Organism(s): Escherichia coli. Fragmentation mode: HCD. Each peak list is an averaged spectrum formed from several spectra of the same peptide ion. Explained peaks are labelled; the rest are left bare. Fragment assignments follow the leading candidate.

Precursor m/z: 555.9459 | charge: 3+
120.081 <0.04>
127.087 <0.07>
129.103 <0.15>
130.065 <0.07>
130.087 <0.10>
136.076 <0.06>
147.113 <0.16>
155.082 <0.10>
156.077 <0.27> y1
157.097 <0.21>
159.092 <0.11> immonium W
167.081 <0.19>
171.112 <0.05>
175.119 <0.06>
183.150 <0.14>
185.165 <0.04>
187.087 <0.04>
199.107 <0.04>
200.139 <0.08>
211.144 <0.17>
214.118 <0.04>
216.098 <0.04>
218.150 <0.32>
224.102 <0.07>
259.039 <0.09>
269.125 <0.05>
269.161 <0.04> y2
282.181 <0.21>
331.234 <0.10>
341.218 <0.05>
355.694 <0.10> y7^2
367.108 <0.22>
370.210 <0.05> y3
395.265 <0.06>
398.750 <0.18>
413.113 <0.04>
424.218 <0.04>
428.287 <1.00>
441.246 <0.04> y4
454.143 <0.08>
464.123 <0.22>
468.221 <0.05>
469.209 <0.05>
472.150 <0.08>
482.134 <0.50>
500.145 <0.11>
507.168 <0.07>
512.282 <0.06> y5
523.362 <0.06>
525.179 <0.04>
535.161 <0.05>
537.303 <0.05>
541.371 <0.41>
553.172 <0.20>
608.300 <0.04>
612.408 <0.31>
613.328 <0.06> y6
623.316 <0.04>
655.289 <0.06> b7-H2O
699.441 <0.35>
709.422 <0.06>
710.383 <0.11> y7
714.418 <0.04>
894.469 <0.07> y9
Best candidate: AGAN[+0.9840]TAWVPSPTAATLH
ID confidence: 0.90
Other possibilities: none
PTMs: deamidation on N4
Formula: C74H112N20O24
Matched intensity: 12%
Cleavages seen: 8 of 16
Protein: Malate synthase G (glcB, P37330)
Protein positions: 528-544
Order not fixed by the main ion series: A1-V8, P9-S10